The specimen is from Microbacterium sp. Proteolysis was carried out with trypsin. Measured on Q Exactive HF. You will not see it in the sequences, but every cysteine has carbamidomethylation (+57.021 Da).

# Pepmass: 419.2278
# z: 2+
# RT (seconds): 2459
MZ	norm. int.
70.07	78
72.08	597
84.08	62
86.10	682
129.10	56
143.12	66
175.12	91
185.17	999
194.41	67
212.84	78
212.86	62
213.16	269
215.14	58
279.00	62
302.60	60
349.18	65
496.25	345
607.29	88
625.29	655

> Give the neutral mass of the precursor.
836.441 Da, where the mass equals 2 times (m/z − 1.00728).

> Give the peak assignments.
175.12 is y1, 349.18 is y3, 496.25 is y4, 625.29 is y5, 213.16 is b2, 607.29 is y5-H2O, 185.17 is a2, 72.08 is imm. V, 86.10 is imm. L/I

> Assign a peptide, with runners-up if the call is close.
VLEFSSR (confidence 0.99)

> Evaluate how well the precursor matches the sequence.
The theoretical value, m/z 419.2269, yields a relative error of +2.2 ppm.

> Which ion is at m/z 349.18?
The ion y3 accounts for m/z 349.18: the last 3 residues (SSR), charge 1+.

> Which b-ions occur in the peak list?
b2.